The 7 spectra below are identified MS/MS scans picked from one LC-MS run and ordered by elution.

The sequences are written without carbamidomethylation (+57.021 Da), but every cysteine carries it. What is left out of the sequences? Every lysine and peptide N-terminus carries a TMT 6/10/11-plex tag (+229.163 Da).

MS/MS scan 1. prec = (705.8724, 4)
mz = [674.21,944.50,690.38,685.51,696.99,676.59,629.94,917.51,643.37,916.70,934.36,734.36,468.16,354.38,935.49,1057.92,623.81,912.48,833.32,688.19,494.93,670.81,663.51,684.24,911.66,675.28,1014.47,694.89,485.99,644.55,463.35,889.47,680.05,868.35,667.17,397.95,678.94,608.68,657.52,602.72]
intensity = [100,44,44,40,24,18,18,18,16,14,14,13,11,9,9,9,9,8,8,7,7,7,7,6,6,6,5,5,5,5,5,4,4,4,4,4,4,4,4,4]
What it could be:
* STTSQVTPAEEKDGHSPM[+15.9949]SK | good, 90%
Modified residues: oxidation on M18 | Backbone bonds with an ion: 7 of 19 | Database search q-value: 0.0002 | From protein: Microtubule-associated protein 1A (MAP1A, P78559) | Position in protein: 2649-2668
Interpreted peaks:
- 354.38: y4(2+)
- 463.35: y2
- 629.94: y13(3+)
- 676.59: b15(3+)
- 690.38: y15-18(3+) or y4-17
- 734.36: b5
- 833.32: b6
- 916.70: b13(2+)
- 934.36: b7
- 935.49: b7 iso1
- 1057.92: b16(2+)

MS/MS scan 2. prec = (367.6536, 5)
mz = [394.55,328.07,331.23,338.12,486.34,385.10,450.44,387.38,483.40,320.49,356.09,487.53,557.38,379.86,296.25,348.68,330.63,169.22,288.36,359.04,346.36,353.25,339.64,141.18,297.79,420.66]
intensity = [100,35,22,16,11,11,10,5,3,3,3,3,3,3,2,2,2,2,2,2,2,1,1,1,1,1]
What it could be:
* KKVHPAVVIR | good, 85%
* anything else | speculative, 15%
Modified residues: only the fixed ones | Backbone bonds with an ion: 4 of 9 | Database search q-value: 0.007 | From protein: Large ribosomal subunit protein uL14 (RPL23, P62829) | Position in protein: 74-83
Interpreted peaks:
- 328.07: y6(2+)
- 387.38: y3
- 394.55: b4(3+)
- 450.44: b6(3+)
- 486.34: y4
- 487.53: y4 iso1
- 557.38: y5

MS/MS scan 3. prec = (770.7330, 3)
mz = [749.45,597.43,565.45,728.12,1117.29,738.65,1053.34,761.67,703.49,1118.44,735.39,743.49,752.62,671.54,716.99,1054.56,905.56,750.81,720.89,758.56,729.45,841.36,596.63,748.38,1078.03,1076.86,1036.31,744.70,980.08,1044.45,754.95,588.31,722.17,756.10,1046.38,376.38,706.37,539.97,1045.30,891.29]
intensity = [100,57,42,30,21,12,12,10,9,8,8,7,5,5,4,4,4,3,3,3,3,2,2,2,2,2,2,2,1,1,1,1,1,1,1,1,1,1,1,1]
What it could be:
* SQM[+15.9949]KEDPDM[+15.9949]ASAVAAIR | good, 90%
Modified residues: oxidation on M3 and oxidation on M9 | Backbone bonds with an ion: 3 of 16 | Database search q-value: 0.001 | From protein: Translation initiation factor eIF2B subunit alpha (EIF2B1, Q14232) | Position in protein: 12-28
Interpreted peaks:
- 597.43: b6(2+)
- 703.49: b8(2+)
- 758.56: y8
- 905.56: y9

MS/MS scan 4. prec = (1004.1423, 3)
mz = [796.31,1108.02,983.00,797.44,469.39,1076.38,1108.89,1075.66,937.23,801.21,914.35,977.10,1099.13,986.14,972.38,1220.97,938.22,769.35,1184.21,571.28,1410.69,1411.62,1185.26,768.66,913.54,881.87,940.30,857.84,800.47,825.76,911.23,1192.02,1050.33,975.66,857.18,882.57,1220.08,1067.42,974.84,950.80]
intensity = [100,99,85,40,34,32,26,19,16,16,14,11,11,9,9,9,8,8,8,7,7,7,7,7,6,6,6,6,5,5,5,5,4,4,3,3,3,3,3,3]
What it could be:
* NRQPPDSGPM[+15.9949]CDLLWSDPQPQNGR | good, 90%
Modified residues: oxidation on M10 | Backbone bonds with an ion: 8 of 23 | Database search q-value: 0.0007 | From protein: Serine/threonine-protein phosphatase 5 (PPP5C, P53041) | Position in protein: 372-395
Interpreted peaks:
- 469.39: b6(2+)
- 571.28: y5
- 796.31: y7
- 797.44: y7 iso1
- 801.21: b12(2+)
- 857.18: b13(2+)
- 911.23: y8
- 914.35: b14(2+)
- 937.23: b6
- 938.22: b6 iso1
- 1050.33: b16(2+)
- 1099.13: b17-18(2+)
- 1108.02: b17(2+)
- 1192.02: y21(2+)
- 1220.97: b19(2+)
- 1410.69: y12
- 1411.62: y12 iso1

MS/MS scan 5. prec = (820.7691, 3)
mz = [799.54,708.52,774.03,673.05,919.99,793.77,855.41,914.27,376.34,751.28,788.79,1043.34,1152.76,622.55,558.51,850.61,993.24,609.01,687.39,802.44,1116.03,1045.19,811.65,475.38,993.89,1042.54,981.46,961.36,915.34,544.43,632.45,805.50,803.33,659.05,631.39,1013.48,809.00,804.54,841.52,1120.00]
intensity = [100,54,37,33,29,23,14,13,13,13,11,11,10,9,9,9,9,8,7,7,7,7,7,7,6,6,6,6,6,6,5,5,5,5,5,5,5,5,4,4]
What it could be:
* KLEEEEQAMYEM[+15.9949]VK | firm, 99%
Modified residues: oxidation on M12 | Backbone bonds with an ion: 9 of 13 | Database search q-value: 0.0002 | From protein: LEM domain-containing protein 2 (LEMD2, Q8NC56) | Position in protein: 403-416
Interpreted peaks:
- 376.34: y1 or y4(2+)
- 475.38: y2
- 544.43: b5(2+)
- 558.51: y7(2+)
- 609.01: b6(2+)
- 622.55: y3 or y8(2+)
- 673.05: b7(2+)
- 687.39: y9(2+)
- 708.52: b8(2+)
- 751.28: y4
- 774.03: b9(2+)
- 811.65: b3-18
- 855.41: b10(2+)
- 914.27: y5
- 915.34: y5 iso1
- 919.99: b11(2+)
- 993.24: b12(2+)
- 1043.34: b13(2+)

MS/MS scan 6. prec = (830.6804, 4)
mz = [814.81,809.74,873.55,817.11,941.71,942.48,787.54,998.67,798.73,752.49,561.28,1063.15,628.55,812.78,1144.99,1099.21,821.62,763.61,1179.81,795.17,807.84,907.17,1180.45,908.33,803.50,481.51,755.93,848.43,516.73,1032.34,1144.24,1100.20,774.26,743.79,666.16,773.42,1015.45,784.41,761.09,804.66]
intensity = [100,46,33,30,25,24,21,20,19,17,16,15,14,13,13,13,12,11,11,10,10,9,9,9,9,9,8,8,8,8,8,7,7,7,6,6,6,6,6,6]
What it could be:
* SGM[+15.9949]AQQIAYEIHLEQQSEEELQKR | good, 90%
Modified residues: oxidation on M3 | Backbone bonds with an ion: 10 of 23 | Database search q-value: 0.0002 | From protein: Ral GTPase-activating protein subunit beta (RALGAPB, Q86X10) | Position in protein: 1064-1087
Interpreted peaks:
- 628.55: y13(3+)
- 666.16: y14(3+)
- 752.49: y10(2+)
- 763.61: y16(3+)
- 773.42: y4
- 817.11: y11(2+)
- 848.43: b6
- 873.55: y12(2+)
- 998.67: y14(2+)
- 1015.45: b8-17
- 1032.34: b8
- 1063.15: y15(2+)
- 1144.99: b18(2+) or y16(2+)
- 1180.45: y17(2+)

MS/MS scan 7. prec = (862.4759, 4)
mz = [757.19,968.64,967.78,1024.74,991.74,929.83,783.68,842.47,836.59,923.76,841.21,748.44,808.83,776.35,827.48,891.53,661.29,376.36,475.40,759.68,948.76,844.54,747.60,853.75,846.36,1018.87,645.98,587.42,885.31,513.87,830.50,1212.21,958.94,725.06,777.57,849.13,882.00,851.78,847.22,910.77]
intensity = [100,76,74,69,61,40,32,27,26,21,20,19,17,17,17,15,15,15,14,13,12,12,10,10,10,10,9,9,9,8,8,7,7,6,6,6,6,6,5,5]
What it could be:
* RKPADLQNLAPGTNPPFM[+15.9949]TFDGEVK | firm, 99%
Modified residues: oxidation on M18 | Backbone bonds with an ion: 11 of 24 | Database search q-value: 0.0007 | From protein: Chloride intracellular channel protein 6 (CLIC6, Q96NY7) | Position in protein: 513-537
Interpreted peaks:
- 376.36: y1
- 475.40: y2
- 513.87: b5(2+)
- 587.42: y3-17
- 645.98: b14(3+)
- 661.29: y4
- 757.19: y11(2+)
- 759.68: b17(3+)
- 776.35: y5
- 783.68: b10(2+)
- 808.83: b18(3+)
- 842.47: b19(3+)
- 851.78: b12-18(2+)
- 891.53: b20(3+)
- 923.76: y6 or b21-18(3+)
- 929.83: b21(3+)
- 948.76: b22(3+)
- 991.74: b23(3+)
- 1024.74: y7
- 1212.21: b18(2+)

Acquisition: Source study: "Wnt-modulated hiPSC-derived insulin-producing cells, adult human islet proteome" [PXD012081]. Derived from Homo sapiens. Recorded for this sample: run type: fraction series; material: hiPSC-derived pancreatic endocrine cells and adult pancreatic islets (mixed in TMT pool); extract: basic pH reversed-phase peptide fraction. Cleaved with trypsin. Instrument and fragmentation method: Orbitrap Fusion, CID. Fragment tolerance: 0.5 m/z.